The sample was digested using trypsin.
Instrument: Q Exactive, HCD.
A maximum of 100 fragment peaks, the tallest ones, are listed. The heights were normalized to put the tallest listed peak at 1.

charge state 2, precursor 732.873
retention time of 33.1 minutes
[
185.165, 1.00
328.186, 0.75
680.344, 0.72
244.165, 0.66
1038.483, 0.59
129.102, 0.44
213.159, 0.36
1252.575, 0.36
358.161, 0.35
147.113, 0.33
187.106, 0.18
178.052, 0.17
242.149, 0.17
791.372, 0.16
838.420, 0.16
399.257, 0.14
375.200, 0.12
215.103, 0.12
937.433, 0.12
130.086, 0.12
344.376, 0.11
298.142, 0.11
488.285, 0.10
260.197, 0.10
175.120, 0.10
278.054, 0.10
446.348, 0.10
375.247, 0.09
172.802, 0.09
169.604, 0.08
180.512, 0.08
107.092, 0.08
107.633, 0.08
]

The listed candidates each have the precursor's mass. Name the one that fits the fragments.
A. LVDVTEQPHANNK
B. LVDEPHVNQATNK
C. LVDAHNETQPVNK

Selected: A, LVDVTEQPHANNK. b and y ion matches: 8 for A, 4 for B and 4 for C.

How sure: very high, 99%
Assigned peaks: 129.102 (y1-H2O), 130.086 (y1-NH3), 147.113 (y1), 185.165 (a2), 187.106 (int VD-CO), 213.159 (b2), 215.103 (int VD), 328.186 (b3), 375.200 (y3), 680.344 (y6), 791.372 (y7-NH3), 937.433 (y8), 1038.483 (y9), 1252.575 (y11)